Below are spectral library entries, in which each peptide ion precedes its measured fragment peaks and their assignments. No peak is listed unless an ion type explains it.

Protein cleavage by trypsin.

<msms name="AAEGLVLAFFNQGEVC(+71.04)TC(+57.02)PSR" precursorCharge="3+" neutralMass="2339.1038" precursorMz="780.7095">
<productMz>102.055 115.087 120.081 143.081 175.119 187.071 243.108 284.196 329.146 359.205 414.234 442.226 513.300 519.233 541.302 620.281 654.388 725.418 794.327 893.395 1022.439 1079.459 1207.524 1321.560</productMz>
<abundance>0.162 0.186 0.753 0.261 0.174 0.146 0.114 0.096 0.107 0.519 0.258 0.210 0.105 0.307 0.204 0.409 0.118 0.101 1.000 0.605 0.172 0.584 0.099 0.102</abundance>
<ion>"immonium E" "a2+" "immonium F" "b2+" "y1+" "int EG" "int NQ" "int VLA" "b4+" "y3+" "a5+" "b5+" "a6+" "y4+" "b6+" "y5+" "b7+" "b8+" "y6+" "y7+" "y8+" "y9+" "y10+" "y11+"</ion>
</msms>
Estimated confidence: probable